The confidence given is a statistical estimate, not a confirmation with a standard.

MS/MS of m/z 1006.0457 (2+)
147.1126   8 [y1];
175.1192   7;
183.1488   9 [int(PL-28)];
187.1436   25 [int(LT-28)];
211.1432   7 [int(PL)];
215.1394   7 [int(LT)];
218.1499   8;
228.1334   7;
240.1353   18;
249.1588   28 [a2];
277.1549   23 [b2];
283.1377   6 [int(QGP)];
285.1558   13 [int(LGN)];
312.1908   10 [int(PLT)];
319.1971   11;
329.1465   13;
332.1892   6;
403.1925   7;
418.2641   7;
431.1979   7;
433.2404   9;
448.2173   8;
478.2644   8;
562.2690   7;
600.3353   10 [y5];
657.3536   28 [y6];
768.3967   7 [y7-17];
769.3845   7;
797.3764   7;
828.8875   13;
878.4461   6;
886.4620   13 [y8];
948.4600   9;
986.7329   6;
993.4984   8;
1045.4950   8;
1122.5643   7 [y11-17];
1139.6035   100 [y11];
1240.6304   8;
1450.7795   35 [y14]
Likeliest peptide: YILGNPLTPGVTQGPQIDK (confidence 90%)
Mods: none; Chemical formula: C91H147N23O28; Monoisotopic mass: 2010.0786 Da; Error: -0.9 ppm; Share of listed intensity explained: 63%; Bond coverage: 7 of 18; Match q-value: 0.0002; Source protein: Aldehyde dehydrogenase 1A1 (ALDH1A1, P00352); Protein's organism: Homo sapiens; Residues whose order the peaks leave open: Y1-I2, L3-N5, P6-T8, P9-V11, T12-Q13, P15-D18

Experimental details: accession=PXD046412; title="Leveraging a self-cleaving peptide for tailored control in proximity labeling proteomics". Sample species: Homo sapiens. Digestion was done with trypsin. Instrument used: Q Exactive HF. Peaks come from MaxQuant's processed lists, in which most multiply charged fragments are given as 1+.